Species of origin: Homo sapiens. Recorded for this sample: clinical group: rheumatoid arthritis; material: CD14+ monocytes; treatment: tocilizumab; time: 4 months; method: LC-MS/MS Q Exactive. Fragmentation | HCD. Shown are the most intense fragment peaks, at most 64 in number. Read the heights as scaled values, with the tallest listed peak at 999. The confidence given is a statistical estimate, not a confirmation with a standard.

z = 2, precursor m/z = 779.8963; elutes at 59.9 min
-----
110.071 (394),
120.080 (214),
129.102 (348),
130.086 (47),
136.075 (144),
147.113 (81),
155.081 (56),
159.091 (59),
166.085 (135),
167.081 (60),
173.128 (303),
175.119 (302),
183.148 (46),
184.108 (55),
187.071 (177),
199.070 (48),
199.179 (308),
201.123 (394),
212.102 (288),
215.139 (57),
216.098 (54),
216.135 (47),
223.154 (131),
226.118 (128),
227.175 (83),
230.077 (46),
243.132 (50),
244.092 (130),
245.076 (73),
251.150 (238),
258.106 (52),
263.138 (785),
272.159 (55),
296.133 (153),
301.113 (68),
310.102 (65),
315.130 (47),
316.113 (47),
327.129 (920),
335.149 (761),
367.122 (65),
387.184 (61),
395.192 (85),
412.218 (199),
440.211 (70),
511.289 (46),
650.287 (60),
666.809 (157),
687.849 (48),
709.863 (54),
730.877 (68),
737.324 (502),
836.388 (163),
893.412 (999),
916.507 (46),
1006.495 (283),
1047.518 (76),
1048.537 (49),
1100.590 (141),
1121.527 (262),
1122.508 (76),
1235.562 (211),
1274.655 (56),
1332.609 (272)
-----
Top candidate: ILPNDIGVSSLDC[Carbamidomethyl]R (99%)
Modifications: carbamidomethylation on C13; Molecular formula: C65H111N19O23S; Error: -2.6 ppm; Matched intensity: 47%; Protein match: Dipeptidyl peptidase 3 (DPP3, Q9NY33); Protein positions: 7-20; Measured neutral mass: 1557.778 Da; Residues the ladder does not order: S10-D12
Labelled peaks: {"y8": 893.412, "internal PND": 327.129, "y2": 335.149, "y6": 737.324, "a2": 199.179, "y1": 175.119, "y9": 1006.495, "y12": 1332.609, "y10": 1121.527, "y11": 1235.562, "y7": 836.388, "y12++": 666.809, "b2": 227.175, "internal LPND": 440.211, "y5": 650.287}